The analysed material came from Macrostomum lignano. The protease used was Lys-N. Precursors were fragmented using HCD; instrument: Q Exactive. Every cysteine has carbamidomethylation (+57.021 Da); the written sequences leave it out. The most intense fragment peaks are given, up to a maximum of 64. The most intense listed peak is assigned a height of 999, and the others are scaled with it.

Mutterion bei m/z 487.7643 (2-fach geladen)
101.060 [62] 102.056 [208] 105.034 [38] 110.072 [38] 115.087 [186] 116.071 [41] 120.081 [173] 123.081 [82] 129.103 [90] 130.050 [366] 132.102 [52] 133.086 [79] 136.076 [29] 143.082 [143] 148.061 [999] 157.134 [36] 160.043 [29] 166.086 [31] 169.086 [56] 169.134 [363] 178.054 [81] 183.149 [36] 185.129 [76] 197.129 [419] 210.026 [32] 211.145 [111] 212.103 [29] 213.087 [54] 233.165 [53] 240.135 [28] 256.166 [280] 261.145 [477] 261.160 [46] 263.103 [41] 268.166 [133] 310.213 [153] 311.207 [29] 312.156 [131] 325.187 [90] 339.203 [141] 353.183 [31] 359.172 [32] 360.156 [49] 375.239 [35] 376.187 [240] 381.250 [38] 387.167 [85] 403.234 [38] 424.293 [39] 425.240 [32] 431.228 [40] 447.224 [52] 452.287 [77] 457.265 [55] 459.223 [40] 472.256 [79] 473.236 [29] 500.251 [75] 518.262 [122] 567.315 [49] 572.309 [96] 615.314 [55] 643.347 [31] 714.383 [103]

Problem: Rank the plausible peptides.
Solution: AALFDPVIE (0.99)

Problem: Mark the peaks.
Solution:
102.056  imm. E
115.087  a2
120.081  imm. F
130.050  y1-18
143.082  b2
148.061  y1
157.134  internal-AL-28
169.134  internal-PV-28
185.129  internal-AL
197.129  internal-PV
213.087  internal-DP
233.165  internal-LF-28
256.166  b3
261.145  y2
261.160  internal-LF
263.103  internal-FD
310.213  internal-PVI
312.156  internal-DPV
360.156  internal-FDP
375.239  a4
376.187  internal-LFD
403.234  b4
425.240  internal-DPVI
447.224  internal-ALFD
457.265  y4
459.223  internal-FDPV
500.251  b5-18
518.262  b5
615.314  b6
714.383  b7

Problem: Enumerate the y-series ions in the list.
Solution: y1, y2 and y4.

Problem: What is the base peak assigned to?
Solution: That's y1 at m/z 148.061, in other words the last residue (E), charge 1+.

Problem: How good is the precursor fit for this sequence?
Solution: Error +2.0 ppm vs. calculated m/z 487.7633.

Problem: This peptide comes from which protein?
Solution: Arginine kinase (A0A1I8IA01), residues 106 to 114 (not unique: other genes encoding it, 4).